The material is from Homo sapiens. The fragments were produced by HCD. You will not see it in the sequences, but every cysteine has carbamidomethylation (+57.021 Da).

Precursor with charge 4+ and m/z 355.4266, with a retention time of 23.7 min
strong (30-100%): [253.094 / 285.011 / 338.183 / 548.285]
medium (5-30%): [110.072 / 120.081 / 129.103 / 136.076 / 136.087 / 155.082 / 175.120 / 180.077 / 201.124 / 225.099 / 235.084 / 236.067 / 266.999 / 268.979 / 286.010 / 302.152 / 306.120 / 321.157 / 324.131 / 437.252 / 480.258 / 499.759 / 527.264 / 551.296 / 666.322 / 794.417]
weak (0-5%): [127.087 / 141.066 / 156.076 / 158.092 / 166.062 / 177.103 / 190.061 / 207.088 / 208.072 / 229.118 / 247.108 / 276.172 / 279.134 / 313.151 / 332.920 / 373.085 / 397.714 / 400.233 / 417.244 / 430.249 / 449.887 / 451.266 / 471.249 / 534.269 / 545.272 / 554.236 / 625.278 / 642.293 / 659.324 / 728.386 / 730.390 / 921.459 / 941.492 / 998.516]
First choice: ADHPGFKDNVYR - 99%
Modified residues: none
Calculated monoisotopic mass: 1417.6739 Da
Explained intensity: 65%
Neutral mass: 1417.677 Da
Annotated peaks:
| m/z | ion |
|---|---|
| 175.12 | y1 |
| 338.18 | y2 |
| 437.25 | y3 |
| 551.30 | y4 |
| 666.32 | y5 |
| 794.42 | y6 |
| 397.71 | y6(2+) |
| 941.49 | y7 |
| 471.25 | y7(2+) |
| 998.52 | y8 |
| 499.76 | y8(2+) |
| 548.29 | y9(2+) |
| 449.89 | y11(3+) |
| 324.13 | b3 |
| 625.28 | b6 |
| 158.09 | y1-NH3 |
| 321.16 | y2-NH3 |
| 534.27 | y4-NH3 |
| 306.12 | b3-H2O |
| 127.09 | internal PG-CO |
| 155.08 | internal PG |
| 225.10 | internal DH-CO |
| 253.09 | internal DH |
| 276.17 | internal FK |
| 302.15 | internal PGF |
| 430.25 | internal PGFK |
| 545.27 | internal PGFKD |
| 110.07 | immonium H |
| 120.08 | immonium F |
| 136.08 | immonium Y |